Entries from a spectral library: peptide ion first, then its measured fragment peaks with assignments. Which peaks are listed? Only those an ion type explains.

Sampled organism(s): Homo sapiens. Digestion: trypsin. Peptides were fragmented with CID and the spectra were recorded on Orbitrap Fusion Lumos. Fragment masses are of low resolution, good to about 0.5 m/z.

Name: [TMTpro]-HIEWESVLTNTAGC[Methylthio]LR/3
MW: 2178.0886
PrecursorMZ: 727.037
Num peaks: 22
437.21 17 y3
494.22 43 y4
500.39 48 b5^2
565.40 22 y5
593.36 54 b7^2
649.77 100 b8^2
666.35 21 y6
684.44 29 b3
691.53 43 b9-18^2
700.61 64 b9^2
748.52 22 y13^2 or b10-18^2
762.28 19 y7-18
780.27 45 y7
807.96 37 b11^2
834.49 44 b12-18^2
843.59 40 b12^2
881.37 90 y8
882.46 20 y8 iso1
946.43 15 b14^2
977.47 14 y9-17
994.42 59 y9
995.33 43 y9 iso1
Certainty: 99%

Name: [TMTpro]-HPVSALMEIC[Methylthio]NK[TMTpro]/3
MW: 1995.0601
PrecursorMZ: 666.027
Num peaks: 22
398.82 12 b5^2
442.25 5 b1
451.27 31 y1
455.38 15 b6^2
520.82 11 b7^2
565.31 26 y2
566.28 3 y2 iso1
585.42 100 b8^2
641.76 80 b9^2
659.98 12 precursor-18^3
697.24 16 y3-17
714.34 54 y3
715.38 10 y3 iso1
716.46 58 b10^2
773.67 26 b11^2
810.36 3 y4-17
827.46 13 y4
909.54 3 b6
956.47 8 y5
1040.49 4 b7
1087.45 3 y6
1169.59 3 b8
Certainty: 99%

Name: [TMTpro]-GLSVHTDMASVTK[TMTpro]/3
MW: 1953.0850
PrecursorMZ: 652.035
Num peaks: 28
399.74 6 b5^2
450.36 7 b6^2
451.31 28 y1
452.24 4 y1 iso1
507.92 19 b7^2
552.37 75 y2
553.34 12 y2 iso1
562.33 2 b3
573.43 27 b8^2
608.93 58 b9^2
634.40 4 y3-17
643.17 33 b10-18^2
646.16 26 precursor-18^3
661.38 4 b4
693.02 100 b11-18^2
702.08 15 b11^2
738.43 24 y4
739.45 5 y4 iso1
743.61 14 b12-18^2
752.62 26 b12^2
798.43 3 b5
809.48 10 y5
810.52 3 y5 iso1
899.59 7 b6
900.61 3 b6 iso1
940.53 2 y6
1055.59 2 y7
1156.60 2 y8
Certainty: 99%

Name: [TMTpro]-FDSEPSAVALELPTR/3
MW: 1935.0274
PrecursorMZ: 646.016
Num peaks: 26
355.22 3 y3-18
373.23 67 y3
374.24 7 y3 iso1
449.92 3 y8^2
486.37 54 y4
487.27 8 y4 iso1
510.96 28 b7-18^2
519.82 17 b7^2 or y10-18^2
560.43 11 b8-18^2
569.38 91 b8^2
577.49 21 y11^2
604.93 92 b9^2
615.35 48 y5
616.36 9 y5 iso1
661.28 43 b10^2
726.01 100 b11^2
728.46 43 y6
729.50 12 y6 iso1
782.55 91 b12^2
799.49 39 y7
800.60 9 y7 iso1
898.62 9 y8
899.53 3 y8 iso1
1038.55 8 b7
1137.63 10 b8
1208.58 4 b9
Certainty: 99%